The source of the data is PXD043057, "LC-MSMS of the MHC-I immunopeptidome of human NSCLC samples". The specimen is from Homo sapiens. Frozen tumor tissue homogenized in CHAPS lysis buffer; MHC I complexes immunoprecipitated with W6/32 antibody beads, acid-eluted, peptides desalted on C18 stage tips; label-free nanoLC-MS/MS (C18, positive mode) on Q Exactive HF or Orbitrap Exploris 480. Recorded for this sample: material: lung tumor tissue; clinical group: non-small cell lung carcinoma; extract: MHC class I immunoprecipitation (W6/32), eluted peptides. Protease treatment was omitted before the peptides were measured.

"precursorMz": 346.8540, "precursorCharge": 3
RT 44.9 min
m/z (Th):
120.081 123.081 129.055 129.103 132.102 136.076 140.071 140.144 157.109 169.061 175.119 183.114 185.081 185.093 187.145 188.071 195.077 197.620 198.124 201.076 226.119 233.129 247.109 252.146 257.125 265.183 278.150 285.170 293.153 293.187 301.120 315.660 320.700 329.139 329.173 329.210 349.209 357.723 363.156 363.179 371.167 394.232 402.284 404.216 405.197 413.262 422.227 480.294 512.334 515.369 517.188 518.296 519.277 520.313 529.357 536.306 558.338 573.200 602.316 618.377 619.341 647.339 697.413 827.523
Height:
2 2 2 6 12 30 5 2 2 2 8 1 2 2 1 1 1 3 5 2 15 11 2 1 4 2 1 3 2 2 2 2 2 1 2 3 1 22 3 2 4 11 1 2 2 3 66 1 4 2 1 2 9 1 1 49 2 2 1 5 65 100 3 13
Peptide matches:
- RQHPQPYI (0.99)
Chemical formula: C47H71N15O12
Calculated monoisotopic mass: 1037.5407 Da
Error: -0.5 ppm
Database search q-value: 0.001
Source protein: NADH dehydrogenase [ubiquinone] 1 beta subcomplex subunit 9 (NDUFB9, Q9Y6M9)
Taxon: Homo sapiens
Observed mass: 1037.540 Da
Order not shown by the fragments: R1-Q2, P6-Y7
What each peak is:
132.102,y1
136.076,Imm-Y
198.124,internal PQ-CO
226.119,internal PQ
285.170,b2
315.660,b5-NH3^2
363.179,internal QHP
394.232,a3
404.216,b3-H2O
405.197,b3-NH3
422.227,b3
519.277,b4
619.341,a5
647.339,b5